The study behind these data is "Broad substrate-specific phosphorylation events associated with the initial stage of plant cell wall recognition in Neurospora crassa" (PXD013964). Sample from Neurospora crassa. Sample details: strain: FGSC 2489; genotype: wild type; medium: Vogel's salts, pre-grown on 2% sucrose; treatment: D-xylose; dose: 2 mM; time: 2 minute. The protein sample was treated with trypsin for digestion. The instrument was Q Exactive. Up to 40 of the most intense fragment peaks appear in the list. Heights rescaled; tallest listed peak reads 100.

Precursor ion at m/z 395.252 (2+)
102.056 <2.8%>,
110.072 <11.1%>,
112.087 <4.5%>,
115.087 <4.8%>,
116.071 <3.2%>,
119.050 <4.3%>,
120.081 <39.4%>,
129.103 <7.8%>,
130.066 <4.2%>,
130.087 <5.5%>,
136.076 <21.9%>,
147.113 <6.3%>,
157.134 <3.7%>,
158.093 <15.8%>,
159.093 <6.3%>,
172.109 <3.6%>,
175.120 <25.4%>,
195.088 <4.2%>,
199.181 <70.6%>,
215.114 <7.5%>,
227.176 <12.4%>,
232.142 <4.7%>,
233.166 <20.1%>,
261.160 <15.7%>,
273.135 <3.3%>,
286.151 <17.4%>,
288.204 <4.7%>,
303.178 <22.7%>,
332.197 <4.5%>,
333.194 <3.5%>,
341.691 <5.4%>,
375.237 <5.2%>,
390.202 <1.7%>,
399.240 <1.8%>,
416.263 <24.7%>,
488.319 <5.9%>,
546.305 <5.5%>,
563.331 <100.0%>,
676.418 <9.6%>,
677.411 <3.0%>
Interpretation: LIFLAGR
Confidence: 0.99
Chemical formula: C38H64N10O8; Explained intensity: 77%; Bonds covered: 6 of 6; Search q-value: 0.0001; Source protein: Mmc1 C-terminal domain-containing protein (NCU03624, Q1K7Q9); Residues: 483-489; Taxon: Neurospora crassa; Observed mass: 788.489 Da; Order not shown by the fragments: none
Peaks accounted for: R-NH3 immonium at 112.09, F immonium at 120.08, y_1-NH3 at 158.09, y_1 at 175.12, a_2 at 199.18, y_2-NH3 at 215.11, b_2 at 227.18, y_2 at 232.14, int. IF-CO at 233.17, int. IF at 261.16, y_3-NH3 at 286.15, y_3 at 303.18, int. FLA at 332.20, y_4-NH3 at 399.24, y_4 at 416.26, y_5-NH3 at 546.31, y_5 at 563.33, y_6 at 676.42